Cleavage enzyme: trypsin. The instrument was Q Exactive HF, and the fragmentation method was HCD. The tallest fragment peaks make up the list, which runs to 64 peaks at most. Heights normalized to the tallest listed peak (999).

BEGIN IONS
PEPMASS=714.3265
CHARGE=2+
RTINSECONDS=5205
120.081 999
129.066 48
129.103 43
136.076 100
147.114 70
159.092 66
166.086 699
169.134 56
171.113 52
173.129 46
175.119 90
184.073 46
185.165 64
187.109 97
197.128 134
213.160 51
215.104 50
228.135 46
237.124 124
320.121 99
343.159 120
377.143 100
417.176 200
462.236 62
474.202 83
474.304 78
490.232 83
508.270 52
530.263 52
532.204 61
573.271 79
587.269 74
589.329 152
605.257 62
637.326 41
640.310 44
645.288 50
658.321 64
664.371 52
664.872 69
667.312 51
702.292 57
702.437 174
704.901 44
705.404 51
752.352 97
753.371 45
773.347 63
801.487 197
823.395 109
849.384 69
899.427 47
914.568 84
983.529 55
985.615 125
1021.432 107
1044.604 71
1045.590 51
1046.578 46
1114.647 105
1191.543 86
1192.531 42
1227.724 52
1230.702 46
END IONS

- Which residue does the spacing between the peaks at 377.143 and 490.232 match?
  The difference is 113.089, which corresponds to leucine or isoleucine (L/I), residue mass 113.084.

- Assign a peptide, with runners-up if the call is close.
  DGFGLDPFGDLGAF (almost certain)

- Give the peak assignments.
  120.08 → F immonium
166.09 → y1
237.12 → y2
320.12 → b3
343.16 → int. GDLG
377.14 → b4
417.18 → int. DPFG
462.24 → a5
490.23 → b5
530.26 → int. PFGDL
605.26 → b6
823.40 → y8
849.38 → b8
1021.43 → b10
1191.54 → b12

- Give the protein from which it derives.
  Putative fibrinogen alpha chain-like (SMAX5B_004442, A0A2U9B054), residues 409 to 422 (other genes whose proteins hold it: 2).